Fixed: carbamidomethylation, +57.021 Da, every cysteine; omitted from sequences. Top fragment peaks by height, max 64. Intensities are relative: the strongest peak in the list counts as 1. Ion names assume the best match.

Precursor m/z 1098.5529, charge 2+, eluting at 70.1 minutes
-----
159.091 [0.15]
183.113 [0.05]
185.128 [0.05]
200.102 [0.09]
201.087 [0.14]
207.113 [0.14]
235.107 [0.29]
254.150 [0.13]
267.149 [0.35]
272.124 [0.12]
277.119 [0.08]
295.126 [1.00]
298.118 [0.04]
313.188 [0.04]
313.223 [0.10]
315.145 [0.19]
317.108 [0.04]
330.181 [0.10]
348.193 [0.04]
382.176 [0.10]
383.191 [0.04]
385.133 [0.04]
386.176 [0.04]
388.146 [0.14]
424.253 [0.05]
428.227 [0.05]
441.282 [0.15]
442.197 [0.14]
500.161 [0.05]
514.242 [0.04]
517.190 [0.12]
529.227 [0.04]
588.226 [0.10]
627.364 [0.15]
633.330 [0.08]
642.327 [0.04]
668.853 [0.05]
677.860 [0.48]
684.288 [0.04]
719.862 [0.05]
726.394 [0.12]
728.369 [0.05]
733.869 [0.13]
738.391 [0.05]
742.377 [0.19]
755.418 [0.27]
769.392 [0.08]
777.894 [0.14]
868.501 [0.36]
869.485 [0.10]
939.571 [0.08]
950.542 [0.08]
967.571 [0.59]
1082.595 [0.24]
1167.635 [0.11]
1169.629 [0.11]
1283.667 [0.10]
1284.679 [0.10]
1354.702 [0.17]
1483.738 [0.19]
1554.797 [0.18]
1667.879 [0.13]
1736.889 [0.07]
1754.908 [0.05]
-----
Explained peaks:
295.126	y2+
442.197	y3+
529.227	y4+
313.223	b3+
441.282	b4+
627.364	b5+
755.418	b6+
868.501	b7+
967.571	b8+
1082.595	b9+
1169.629	b10+
1283.667	b11+
1354.702	b12+
677.860	b12++
1483.738	b13+
742.377	b13++
1554.797	b14+
777.894	b14++
1667.879	b15+
1754.908	b16+
277.119	y2-H2O+
424.253	b4-NH3+
738.391	b6-NH3+
950.542	b8-NH3+
633.330	b11-H2O++
668.853	b12-H2O++
733.869	b13-NH3++
769.392	b14-NH3++
1736.889	b16-H2O+
939.571	a8+
185.128	int IA
200.102	int AQ
201.087	int AE
207.113	int SF-CO
235.107	int SF
272.124	int AEA
313.188	int IAQ
315.145	int QW
317.108	int DSN
330.181	int LSF-H2O
348.193	int LSF
382.176	int SFF
388.146	int DSNA
428.227	int WQL
514.242	int AQWQ
159.091	imm. W
1284.679	b11+ 13C
Likeliest peptide: KIAQWQLVDSNAEALSFFE, 99%
Elemental formula: C101H150N24O31
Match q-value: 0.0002
Species: Caulobacter vibrioides
Measured neutral mass: 2195.091 Da
Order not shown by the fragments: K1-A3, F18-E19

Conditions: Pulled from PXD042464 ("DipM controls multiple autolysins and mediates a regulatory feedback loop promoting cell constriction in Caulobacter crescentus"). The sample derives from Caulobacter vibrioides. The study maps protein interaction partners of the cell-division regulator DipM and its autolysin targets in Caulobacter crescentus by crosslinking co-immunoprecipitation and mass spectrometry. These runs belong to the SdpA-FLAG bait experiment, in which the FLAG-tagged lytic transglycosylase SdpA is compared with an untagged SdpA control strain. Recorded for this sample: strain: NA1000 derivative; material: cells; extract: anti-FLAG co-immunoprecipitation after formaldehyde crosslinking. The digesting enzyme was trypsin. Fragment spectra were generated by HCD and measured on Q Exactive Plus.